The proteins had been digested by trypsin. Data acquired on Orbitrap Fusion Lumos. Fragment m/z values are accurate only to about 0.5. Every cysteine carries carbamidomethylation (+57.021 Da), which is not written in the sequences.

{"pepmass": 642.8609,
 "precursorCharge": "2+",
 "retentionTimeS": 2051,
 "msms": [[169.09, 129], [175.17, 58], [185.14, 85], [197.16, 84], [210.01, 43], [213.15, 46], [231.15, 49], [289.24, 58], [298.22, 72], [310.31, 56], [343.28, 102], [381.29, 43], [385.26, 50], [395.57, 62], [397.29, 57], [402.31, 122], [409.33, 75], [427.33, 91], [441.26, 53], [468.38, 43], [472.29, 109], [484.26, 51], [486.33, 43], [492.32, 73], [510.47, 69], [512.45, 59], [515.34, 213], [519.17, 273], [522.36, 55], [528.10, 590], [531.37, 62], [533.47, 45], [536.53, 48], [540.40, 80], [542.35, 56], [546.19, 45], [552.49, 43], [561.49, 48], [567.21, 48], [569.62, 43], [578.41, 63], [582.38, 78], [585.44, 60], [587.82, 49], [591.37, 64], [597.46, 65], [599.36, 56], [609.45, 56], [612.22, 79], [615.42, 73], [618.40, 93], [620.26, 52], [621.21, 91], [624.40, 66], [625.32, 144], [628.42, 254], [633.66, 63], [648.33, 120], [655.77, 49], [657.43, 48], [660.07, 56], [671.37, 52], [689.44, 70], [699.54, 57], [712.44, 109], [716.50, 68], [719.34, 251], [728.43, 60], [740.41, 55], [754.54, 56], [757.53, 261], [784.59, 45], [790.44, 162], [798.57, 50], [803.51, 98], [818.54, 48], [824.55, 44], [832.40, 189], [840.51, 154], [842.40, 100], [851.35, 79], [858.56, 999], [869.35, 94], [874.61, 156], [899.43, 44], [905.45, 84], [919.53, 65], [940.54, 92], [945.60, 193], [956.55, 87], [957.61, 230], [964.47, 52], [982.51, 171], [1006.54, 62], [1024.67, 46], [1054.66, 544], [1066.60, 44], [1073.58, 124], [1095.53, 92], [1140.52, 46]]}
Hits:
1. ETPVTELIINR	0.99
Modifications: none | Monoisotopic mass: 1283.7085 Da | Precursor mass error: -1.0 ppm | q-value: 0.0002 | Residues whose order the peaks leave open: E1-T2
Assigned peaks:
m/z 175.17: y1
m/z 213.15: b2-H2O
m/z 231.15: b2
m/z 289.24: y2
m/z 385.26: y3-NH3
m/z 402.31: y3
m/z 409.33: b4-H2O
m/z 427.33: b4
m/z 515.34: y4
m/z 528.10: y9++
m/z 628.42: y5
m/z 657.43: b6
m/z 757.53: y6
m/z 840.51: y7-H2O
m/z 858.56: y7
m/z 940.54: y8-NH3
m/z 957.61: y8
m/z 1054.66: y9